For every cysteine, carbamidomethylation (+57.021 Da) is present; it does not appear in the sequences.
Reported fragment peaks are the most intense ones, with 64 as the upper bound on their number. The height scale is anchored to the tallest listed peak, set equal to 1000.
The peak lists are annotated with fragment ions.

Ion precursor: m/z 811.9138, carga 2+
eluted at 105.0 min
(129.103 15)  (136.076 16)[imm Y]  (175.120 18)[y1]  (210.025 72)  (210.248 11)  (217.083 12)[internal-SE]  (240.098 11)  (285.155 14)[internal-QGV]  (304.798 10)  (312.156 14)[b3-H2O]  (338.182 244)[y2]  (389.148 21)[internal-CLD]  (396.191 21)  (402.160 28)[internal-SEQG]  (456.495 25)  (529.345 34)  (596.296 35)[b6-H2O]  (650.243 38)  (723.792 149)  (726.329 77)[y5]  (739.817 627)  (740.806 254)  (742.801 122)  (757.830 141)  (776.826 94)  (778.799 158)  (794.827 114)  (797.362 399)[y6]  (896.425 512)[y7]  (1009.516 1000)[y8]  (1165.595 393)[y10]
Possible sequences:
#1 LSEQGVLVACLDYR (prob. 0.99)
Modified residues: only the fixed ones; Matched intensity: 59%; Observed mass: 1621.813 Da; Order taken from the database: L1-Q4, G5-V6, C10-D12

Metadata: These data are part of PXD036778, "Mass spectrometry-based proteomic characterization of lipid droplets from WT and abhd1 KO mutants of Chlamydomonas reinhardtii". The sample material stems from Chlamydomonas reinhardtii. Experimental condition: material: isolated lipid droplets; treatment: nitrogen starvation; genotype: abhd1-2 knockout. Proteins were cut into peptides with trypsin. Data were collected on Q Exactive HF.